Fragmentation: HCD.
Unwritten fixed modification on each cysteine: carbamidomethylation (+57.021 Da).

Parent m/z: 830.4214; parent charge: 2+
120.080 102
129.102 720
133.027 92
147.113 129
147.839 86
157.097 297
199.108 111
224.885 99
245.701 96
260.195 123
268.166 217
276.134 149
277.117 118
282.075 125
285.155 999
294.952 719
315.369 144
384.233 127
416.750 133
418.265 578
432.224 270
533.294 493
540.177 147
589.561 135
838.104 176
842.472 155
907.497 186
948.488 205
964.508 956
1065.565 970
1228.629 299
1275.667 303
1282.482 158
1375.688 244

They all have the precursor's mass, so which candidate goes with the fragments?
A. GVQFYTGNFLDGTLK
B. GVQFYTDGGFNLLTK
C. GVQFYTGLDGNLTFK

Option: A; peptide: GVQFYTGNFLDGTLK.

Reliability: 99%
Peak annotations: 285.16 b3; 1065.57 y10; 964.51 y9; 129.10 a2; 418.27 y4; 533.29 y5; 1228.63 y11; 157.10 b2; 432.22 b4; 1375.69 y12; 907.50 y8; 276.13 internal QF; 147.11 y1; 260.20 y2; 120.08 imm. F